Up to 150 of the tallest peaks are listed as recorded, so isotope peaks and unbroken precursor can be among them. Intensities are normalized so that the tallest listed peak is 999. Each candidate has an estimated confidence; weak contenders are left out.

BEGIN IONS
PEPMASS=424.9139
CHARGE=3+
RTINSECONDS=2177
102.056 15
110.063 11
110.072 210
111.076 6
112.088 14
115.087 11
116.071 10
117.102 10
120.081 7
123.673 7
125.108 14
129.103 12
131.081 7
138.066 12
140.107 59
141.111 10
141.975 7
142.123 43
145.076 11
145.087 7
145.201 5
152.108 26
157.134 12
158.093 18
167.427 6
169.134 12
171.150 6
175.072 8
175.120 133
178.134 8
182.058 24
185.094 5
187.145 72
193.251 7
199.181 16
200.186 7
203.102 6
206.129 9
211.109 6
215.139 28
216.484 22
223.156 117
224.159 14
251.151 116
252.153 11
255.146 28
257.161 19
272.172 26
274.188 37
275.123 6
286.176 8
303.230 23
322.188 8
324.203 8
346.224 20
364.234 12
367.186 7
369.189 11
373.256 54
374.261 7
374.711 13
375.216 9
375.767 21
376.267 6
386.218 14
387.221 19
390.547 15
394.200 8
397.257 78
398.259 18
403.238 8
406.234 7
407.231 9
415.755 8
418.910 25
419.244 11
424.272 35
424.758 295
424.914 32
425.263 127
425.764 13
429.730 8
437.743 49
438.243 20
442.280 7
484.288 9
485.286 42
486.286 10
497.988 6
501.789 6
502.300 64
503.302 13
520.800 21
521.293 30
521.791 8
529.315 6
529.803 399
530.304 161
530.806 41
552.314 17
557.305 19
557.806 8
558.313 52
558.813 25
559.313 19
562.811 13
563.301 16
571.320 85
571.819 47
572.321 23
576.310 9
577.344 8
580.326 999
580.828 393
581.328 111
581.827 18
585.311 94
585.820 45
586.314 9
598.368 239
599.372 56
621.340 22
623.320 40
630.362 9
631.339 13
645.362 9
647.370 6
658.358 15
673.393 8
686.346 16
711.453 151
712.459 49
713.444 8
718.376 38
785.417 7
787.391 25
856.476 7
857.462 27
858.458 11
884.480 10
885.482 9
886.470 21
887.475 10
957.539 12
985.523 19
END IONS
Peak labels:
175.120: y_1
274.188: y_2
373.256: y_3
502.300: y_4
631.339: y_5
718.376: y_6
437.743: y_7++
529.803: y_8++
580.326: y_9++
387.221: y_9+++
215.139: b_2
386.218: b_6++
158.093: y_1-NH3
257.161: y_2-NH3
484.288: y_4-H2O
520.800: y_8-H2O++
521.293: y_8-NH3++
571.320: y_9-H2O++
187.145: a_2
418.910: precursor-H2O+++
424.914: precursor+++
286.176: int. TK[Propionyl]
442.280: int. TK[Propionyl]R
557.305: int. K[Propionyl]RSE
102.056: immonium E
112.088: immonium R-NH3
374.261: y_3 isotope
419.244: precursor-H2O+++ isotope
438.243: y_7++ isotope
503.302: y_4 isotope
521.791: y_8-NH3++ isotope
530.304: y_8++ isotope
530.806: y_8++ 2nd isotope
571.819: y_9-H2O++ isotope
572.321: y_9-H2O++ 2nd isotope
580.828: y_9++ isotope
581.328: y_9++ 2nd isotope
581.827: y_9++ 3rd isotope
ID: LTK[Propionyl]RSEEVVR (90%)
Mods: propionylation on K3
Molecular formula: C54H97N17O18
Calculated monoisotopic mass: 1271.7197 Da
Intensity explained: 51%
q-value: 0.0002
Source protein: Tax1-binding protein 3 (TAX1BP3, O14907)
Residues: 97-106
Taxon: Homo sapiens
Order not fixed by the main ion series: none

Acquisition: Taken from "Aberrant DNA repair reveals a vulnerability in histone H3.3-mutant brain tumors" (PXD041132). The sample material stems from Homo sapiens. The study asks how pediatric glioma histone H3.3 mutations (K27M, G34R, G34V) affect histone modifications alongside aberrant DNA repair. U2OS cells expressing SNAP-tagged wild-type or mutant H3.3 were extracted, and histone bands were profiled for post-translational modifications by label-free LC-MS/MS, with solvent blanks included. Protease: trypsin. Mass spectrometer: Q Exactive HF. Fragmentation method: HCD.